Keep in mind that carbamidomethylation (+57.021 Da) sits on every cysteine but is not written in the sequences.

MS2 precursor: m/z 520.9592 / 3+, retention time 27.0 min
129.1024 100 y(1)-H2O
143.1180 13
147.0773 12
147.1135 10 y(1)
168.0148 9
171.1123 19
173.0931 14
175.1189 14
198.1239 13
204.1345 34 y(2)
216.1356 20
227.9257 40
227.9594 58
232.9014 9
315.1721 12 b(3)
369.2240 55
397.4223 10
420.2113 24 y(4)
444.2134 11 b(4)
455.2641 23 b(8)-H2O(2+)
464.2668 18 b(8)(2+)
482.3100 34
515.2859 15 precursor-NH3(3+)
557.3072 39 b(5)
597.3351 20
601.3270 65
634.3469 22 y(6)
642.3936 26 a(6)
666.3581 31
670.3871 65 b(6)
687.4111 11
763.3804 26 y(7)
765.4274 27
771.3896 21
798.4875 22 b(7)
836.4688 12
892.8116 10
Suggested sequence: GRTELLKETISEGK (99%)
Mods: none; Monoisotopic mass: 1559.8519 Da; Mass error: +2.5 ppm; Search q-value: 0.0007; From protein: Myelin-oligodendrocyte glycoprotein (Mog, Q61885); Protein's organism: Mus musculus

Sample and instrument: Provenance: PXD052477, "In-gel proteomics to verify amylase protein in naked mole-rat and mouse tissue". Species in the dataset: Mus musculus and Heterocephalus glaber. The sample: extract: in-gel tryptic digest. Peptides were generated by digestion with trypsin. Measured on Orbitrap Exploris 480 (HCD).